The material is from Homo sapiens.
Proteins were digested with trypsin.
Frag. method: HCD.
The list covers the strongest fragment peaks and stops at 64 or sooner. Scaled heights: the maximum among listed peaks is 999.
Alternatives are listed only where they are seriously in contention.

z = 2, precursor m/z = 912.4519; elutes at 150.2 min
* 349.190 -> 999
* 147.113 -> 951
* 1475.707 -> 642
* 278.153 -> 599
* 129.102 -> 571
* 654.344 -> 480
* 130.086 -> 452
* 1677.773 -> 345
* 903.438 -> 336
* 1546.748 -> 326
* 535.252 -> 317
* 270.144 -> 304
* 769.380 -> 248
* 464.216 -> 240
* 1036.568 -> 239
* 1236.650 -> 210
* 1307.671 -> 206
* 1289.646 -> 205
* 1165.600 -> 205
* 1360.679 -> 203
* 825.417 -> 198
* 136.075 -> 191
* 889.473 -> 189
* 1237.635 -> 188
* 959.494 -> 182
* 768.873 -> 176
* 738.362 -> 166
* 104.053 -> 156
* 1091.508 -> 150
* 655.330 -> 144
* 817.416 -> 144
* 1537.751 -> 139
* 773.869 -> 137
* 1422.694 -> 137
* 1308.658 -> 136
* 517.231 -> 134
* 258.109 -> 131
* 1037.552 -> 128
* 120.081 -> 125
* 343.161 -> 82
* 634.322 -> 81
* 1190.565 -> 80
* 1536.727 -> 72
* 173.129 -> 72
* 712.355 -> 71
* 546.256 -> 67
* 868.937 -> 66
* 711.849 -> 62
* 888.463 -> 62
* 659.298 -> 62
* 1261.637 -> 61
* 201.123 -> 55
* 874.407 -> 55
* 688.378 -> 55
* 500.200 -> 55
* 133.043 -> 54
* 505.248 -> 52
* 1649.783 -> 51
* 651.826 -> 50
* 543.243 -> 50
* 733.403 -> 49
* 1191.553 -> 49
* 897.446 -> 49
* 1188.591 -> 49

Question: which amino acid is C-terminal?
That is lysine (K).

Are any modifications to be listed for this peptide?
No, there is none to report.

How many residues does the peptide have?
Length: 17 residues.

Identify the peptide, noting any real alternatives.
SSINDAAEFRVVADAMK [firm]

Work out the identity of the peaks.
- y1, 147.113
- y2, 278.153
- y3, 349.190
- y4, 464.216
- y5, 535.252
- y6, 634.322
- y9, 1036.568
- y10, 1165.600
- y11, 1236.650
- y12, 1307.671
- y12^2, 654.344
- y13, 1422.694
- y13^2, 711.849
- y14, 1536.727
- y14^2, 768.873
- y15^2, 825.417
- y16^2, 868.937
- b5, 517.231
- b7, 659.298
- b10, 1091.508
- b10^2, 546.256
- b11, 1190.565
- b12, 1289.646
- b13, 1360.679
- b14, 1475.707
- b14^2, 738.362
- b15, 1546.748
- b15^2, 773.869
- b16, 1677.773
- y1-18, 129.102
- y1-17, 130.086
- b3-18, 270.144
- b5-17, 500.200
- a16, 1649.783
- precursor-18^2, 903.438
- int SI-28, 173.129
- int SI, 201.123
- int DAA, 258.109
- int IND, 343.161
- imm M, 104.053
- imm F, 120.081
- y13^2 13C, 712.355
- y14^2 13C, 769.380

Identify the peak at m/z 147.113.
The m/z 147.113 peak is y1, meaning the last residue (K), charge 1+.

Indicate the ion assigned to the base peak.
The peak at m/z 349.190 is y3: the last 3 residues (AMK), charge 1+.